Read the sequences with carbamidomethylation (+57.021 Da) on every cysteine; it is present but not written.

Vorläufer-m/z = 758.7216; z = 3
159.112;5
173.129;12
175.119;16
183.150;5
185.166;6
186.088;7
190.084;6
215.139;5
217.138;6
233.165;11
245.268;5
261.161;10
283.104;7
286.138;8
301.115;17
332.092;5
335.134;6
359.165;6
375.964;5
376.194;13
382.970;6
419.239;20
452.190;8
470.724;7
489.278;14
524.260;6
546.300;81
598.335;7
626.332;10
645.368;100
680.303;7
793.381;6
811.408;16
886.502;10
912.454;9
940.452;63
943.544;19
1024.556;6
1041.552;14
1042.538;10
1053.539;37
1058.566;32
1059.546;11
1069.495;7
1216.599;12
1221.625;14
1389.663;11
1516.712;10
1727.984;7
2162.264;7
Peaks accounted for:
- y1, 175.119
- y3, 376.194
- y5, 546.300
- y6, 645.368
- y8, 886.502
- y9, 943.544
- y10, 1058.566
- y11, 1221.625
- b2, 261.161
- b4, 489.278
- b5, 626.332
- b7, 811.408
- b8, 940.452
- b8^2, 470.724
- b9, 1053.539
- b10, 1216.599
- b13, 1516.712
- y3-17, 359.165
- a2, 233.165
- a5, 598.335
- a8, 912.454
- internal GQ, 186.088
- internal N[+0.9840]GQ, 301.115
- internal EHGQ, 452.190
Call: LFVEHGQEIYN[+0.9840]GQIVGLNSR 0.99
Chemical formula: C101H156N28O32 | Calculated monoisotopic mass: 2273.1440 Da | Precursor mass error: -0.5 ppm | Intensity explained: 73% | Bond coverage: 14 of 19 | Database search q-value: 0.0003

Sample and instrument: Proteolytic enzyme: trypsin. Acquisition: HCD on Q Exactive.